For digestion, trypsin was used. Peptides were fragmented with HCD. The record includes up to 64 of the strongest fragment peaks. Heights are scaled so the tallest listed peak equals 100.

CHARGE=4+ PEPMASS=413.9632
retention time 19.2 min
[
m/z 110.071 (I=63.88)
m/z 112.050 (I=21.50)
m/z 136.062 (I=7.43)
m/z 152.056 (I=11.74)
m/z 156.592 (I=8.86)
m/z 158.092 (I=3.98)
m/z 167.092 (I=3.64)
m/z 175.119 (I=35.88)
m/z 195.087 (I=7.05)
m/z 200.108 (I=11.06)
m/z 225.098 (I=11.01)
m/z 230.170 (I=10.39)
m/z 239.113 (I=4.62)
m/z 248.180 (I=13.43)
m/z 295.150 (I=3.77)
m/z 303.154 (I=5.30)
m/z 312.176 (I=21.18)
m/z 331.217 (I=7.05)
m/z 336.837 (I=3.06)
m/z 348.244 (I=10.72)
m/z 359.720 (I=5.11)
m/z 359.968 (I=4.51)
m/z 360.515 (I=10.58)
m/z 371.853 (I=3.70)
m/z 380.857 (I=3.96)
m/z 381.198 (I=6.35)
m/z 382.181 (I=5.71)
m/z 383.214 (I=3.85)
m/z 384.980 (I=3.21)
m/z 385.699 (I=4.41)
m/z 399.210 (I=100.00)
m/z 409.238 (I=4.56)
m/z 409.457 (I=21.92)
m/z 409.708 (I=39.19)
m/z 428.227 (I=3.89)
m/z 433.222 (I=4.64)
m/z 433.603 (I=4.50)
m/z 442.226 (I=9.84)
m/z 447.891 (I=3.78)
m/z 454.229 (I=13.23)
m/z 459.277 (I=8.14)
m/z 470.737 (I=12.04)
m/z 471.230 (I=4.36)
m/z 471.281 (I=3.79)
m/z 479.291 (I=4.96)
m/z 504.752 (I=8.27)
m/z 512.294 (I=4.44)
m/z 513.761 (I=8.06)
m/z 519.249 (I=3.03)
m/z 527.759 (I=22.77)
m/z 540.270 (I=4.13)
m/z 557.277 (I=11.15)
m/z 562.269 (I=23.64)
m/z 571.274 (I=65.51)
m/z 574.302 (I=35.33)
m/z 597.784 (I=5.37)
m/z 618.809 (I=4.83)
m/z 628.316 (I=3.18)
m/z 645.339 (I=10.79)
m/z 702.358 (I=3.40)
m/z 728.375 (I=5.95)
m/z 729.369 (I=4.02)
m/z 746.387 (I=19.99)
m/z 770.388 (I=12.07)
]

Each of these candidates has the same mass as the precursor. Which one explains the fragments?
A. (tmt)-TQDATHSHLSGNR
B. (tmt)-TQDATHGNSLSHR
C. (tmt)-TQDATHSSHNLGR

B, (tmt)-TQDATHGNSLSHR.

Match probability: 0.90
Peaks accounted for:
H immonium	110.071
y2 2+	156.592
y1-NH3	158.092
internal HG-CO	167.092
y1	175.119
internal HG	195.087
y3 2+	200.108
internal SH	225.098
tag ion	230.170
internal TH	239.113
y2-NH3	295.150
y8 3+	303.154
y2	312.176
b1	331.217
y9 3+	336.837
y10 3+	360.515
y3-H2O	381.198
y3-NH3	382.181
y7 2+	385.699
y3	399.210
p-H2O 4+	409.457
p-NH3 4+	409.708
b6-H2O 2+	433.222
b6 2+	442.226
y8 2+	454.229
b2	459.277
b7 2+	470.737
y9 2+	504.752
y4	512.294
b8-NH3 2+	519.249
b8 2+	527.759
y10 2+	540.270
b3-NH3	557.277
b9-H2O 2+	562.269
b9 2+	571.274
b3	574.302
y11 2+	597.784
b10-H2O 2+	618.809
b4-NH3	628.316
b4	645.339
b5-H2O	728.375
b5	746.387
y7	770.388